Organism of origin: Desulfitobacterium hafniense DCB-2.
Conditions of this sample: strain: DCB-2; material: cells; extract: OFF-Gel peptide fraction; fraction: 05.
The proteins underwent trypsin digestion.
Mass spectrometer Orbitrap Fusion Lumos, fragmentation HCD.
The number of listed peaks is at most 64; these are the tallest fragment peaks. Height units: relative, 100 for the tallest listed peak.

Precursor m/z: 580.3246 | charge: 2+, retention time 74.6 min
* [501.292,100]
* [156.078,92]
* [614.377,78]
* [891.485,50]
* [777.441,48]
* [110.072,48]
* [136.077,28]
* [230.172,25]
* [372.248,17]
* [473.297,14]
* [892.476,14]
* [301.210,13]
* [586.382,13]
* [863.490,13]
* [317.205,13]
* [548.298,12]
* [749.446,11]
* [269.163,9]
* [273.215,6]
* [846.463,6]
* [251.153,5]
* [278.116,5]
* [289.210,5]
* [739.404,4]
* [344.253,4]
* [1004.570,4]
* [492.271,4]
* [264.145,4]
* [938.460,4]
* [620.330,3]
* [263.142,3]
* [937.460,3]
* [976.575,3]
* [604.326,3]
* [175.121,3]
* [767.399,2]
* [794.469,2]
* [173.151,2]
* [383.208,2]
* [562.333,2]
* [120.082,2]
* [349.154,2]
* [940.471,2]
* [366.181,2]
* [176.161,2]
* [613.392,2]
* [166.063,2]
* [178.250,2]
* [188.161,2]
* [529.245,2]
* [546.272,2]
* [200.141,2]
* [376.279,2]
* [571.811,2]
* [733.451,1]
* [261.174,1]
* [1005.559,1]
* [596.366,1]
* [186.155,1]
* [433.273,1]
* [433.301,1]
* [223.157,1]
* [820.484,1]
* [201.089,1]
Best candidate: (+229.16)-AAEIYNLH
Confidence: 99%
Formula: C50[13C]4H83N12[15N]O15 | Calculated monoisotopic mass: 1158.6236 Da | Mass error: +9.5 ppm | Backbone bonds with an ion: 7 of 7 | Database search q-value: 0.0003 | Protein match: Prephenate dehydratase (pheA, B8G013) | Residues: 161-168 | Measured neutral mass: 1158.635 Da | Residues whose order the peaks leave open: none
Identified fragments:
110.072 → imm. H
136.077 → imm. Y
156.078 → y1
201.089 → internal-AE
230.172 → tag ion
251.153 → y2-H2O
269.163 → y2
273.215 → a1
278.116 → internal-YN
301.210 → b1
344.253 → a2
366.181 → y3-NH3
372.248 → b2
383.208 → y3
473.297 → a3
501.292 → b3
529.245 → y4-NH3
546.272 → y4
571.811 → parent-NH3 2+
586.382 → a4
596.366 → b4-H2O
614.377 → b4
749.446 → a5
777.441 → b5
863.490 → a6
891.485 → b6
976.575 → a7
1004.570 → b7